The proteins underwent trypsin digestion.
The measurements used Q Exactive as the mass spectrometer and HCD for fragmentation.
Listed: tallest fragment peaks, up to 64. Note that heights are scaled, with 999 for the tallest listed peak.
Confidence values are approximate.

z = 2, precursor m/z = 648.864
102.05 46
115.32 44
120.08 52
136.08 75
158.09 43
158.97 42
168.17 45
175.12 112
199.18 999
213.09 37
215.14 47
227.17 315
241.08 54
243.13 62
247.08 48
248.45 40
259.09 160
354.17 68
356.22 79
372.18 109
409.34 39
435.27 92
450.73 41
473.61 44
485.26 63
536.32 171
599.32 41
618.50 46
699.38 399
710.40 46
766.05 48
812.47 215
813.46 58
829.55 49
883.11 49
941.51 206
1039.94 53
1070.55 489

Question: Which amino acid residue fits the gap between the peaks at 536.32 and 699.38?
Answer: Gap 163.06: tyrosine (Y), residue mass 163.06.

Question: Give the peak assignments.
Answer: 175.12 is y1 +R, 435.27 is y3 +FL, 536.32 is y4 +T, 699.38 is y5 +Y, 812.47 is y6 +I, 941.51 is y7 +E, 1070.55 is y8 +E, 227.17 is b2 +LI, 356.22 is b3 +E, 485.26 is b4 +E, 158.09 is y1-NH3, 199.18 is a2, 215.14 is int. IE-CO, 241.08 is int. EE-H2O, 243.13 is int. IE, 259.09 is int. EE, 354.17 is int. IEE-H2O, 372.18 is int. IEE, 102.05 is Imm-E, 120.08 is Imm-F, 136.08 is Imm-Y

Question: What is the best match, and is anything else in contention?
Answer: LIEEIYTFLR (prob. 0.99)

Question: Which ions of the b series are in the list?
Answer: b2, b3 and b4.